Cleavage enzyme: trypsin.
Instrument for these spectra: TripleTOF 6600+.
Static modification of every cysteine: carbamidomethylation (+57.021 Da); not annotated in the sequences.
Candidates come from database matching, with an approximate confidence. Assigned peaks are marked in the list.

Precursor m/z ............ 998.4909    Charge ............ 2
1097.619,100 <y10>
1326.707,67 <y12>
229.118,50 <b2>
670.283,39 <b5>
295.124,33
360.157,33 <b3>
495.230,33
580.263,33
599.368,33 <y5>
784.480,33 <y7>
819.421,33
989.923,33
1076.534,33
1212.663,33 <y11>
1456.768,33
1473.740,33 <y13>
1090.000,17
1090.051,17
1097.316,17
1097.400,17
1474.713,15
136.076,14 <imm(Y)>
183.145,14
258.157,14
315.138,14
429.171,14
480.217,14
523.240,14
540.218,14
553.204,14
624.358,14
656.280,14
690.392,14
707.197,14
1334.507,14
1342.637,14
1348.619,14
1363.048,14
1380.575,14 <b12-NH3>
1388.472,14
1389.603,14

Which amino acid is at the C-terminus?
That is lysine (K).

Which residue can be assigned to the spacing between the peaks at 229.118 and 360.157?
The distance between the peaks is 131.039, which fits the residue mass of methionine (M), 131.040.

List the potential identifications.
DIMYFNDPTDGKPLLEK
Assignment confidence: confident, 99%

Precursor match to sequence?
m/z calculated: 998.4902. Resulting error: +0.7 ppm.

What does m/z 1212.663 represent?
Ion: y11. m/z: 1212.663. Corresponds to the last 11 residues (DPTDGKPLLEK), charge 1+.